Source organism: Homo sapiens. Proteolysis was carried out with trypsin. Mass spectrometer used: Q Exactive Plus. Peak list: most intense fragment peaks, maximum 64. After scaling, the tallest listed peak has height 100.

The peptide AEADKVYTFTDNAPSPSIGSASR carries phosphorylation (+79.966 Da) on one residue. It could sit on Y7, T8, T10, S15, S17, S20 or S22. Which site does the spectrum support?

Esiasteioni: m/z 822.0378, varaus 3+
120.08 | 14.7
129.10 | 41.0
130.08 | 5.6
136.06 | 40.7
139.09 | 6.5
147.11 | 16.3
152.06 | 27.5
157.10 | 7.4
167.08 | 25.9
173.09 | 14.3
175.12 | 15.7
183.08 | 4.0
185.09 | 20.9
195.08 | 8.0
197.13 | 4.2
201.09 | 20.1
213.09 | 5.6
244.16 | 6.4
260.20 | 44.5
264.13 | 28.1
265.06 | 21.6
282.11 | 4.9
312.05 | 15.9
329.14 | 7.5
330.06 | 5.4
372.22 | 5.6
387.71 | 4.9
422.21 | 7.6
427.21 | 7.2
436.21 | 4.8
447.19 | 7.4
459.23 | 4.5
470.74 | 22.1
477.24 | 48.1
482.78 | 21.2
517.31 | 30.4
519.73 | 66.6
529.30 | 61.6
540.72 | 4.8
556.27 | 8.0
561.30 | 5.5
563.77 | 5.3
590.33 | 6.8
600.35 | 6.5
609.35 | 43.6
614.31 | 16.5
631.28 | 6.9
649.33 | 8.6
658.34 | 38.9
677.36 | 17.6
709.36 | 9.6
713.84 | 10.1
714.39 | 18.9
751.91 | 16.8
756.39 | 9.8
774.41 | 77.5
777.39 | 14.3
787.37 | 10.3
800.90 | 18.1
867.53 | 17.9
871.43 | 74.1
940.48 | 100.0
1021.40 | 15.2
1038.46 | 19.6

AEADKVYTFTDNAPS(ph)PSIGSASR, with S15 as the site. The ion evidence from y8²⁺ at 387.71, y7 at 677.36 and y8 at 774.41 matches a modified S15 and not a modification on S17. Take y10²⁺ at 519.73, b13²⁺ at 713.84 and y10 at 1038.46: this evidence fits S15 and not T10. y5 at 477.24, y7 at 677.36 and y8 at 774.41 will fit S15 but will not fit S20.

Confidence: almost certain
Marked peaks:
940.48 → y10-H3PO4
774.41 → y8
519.73 → y10²⁺
477.24 → y5
470.74 → y10-H3PO4²⁺
201.09 → b2
1038.46 → y10
677.36 → y7
614.31 → b6
175.12 → y1
120.08 → imm. F
777.39 → b7
173.09 → a2
713.84 → b13²⁺
756.39 → y8-H2O
422.21 → y9-H3PO4²⁺
590.33 → y6
563.77 → b10²⁺
387.71 → y8²⁺
459.23 → y5-H2O
183.08 → b2-H2O